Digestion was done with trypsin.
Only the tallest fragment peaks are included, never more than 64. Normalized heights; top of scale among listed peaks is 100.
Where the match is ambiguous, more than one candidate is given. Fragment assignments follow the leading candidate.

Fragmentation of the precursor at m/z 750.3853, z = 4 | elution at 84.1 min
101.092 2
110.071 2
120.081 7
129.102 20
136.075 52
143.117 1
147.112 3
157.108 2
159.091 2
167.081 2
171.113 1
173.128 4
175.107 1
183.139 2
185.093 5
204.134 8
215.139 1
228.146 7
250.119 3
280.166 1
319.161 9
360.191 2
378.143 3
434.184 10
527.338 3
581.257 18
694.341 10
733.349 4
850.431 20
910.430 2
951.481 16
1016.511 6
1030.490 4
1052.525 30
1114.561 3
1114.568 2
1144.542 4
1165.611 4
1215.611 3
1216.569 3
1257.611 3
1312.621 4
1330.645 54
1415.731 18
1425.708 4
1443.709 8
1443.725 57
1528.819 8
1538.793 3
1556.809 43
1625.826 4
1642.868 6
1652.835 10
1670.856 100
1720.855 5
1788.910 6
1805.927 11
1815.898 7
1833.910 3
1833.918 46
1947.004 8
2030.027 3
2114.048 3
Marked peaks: 147.112 y1 +K; 204.134 y2 +G; 319.161 y3 +D; 434.184 y4 +D; 581.257 y5 +F; 694.341 y6 +L; 850.431 y8 +VG; 951.481 y9 +T; 1052.525 y10 +T; 1165.611 y11 +L; 527.338 b4; 1114.568 b9; 1215.611 b10 +T; 1330.645 b11 +D; 1443.725 b12 +I; 1556.809 b13 +L; 1670.856 b14 +N; 1833.918 b15 +Y; 1947.004 b16 +L; 129.102 y1-H2O; 733.349 y7-H2O; 1312.621 b11-H2O; 1425.708 b12-H2O; 1538.793 b13-H2O; 1652.835 b14-H2O; 1815.898 b15-H2O; 2030.027 b17-H2O; 1415.731 a12; 1528.819 a13; 1642.868 a14; 1805.927 a15; 143.117 internal GL-CO; 171.113 internal GL; 215.139 internal LT; 110.071 immonium H; 120.081 immonium F; 136.075 immonium Y; 159.091 immonium W
Peptide call: KVWLSFTHDTDILNYLTTVGLFDDGK
Confidence in the match: confident
Chemical formula: C139H208N32O42
Calculated mass: 2997.5124 Da
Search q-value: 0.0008
Observed mass: 2997.512 Da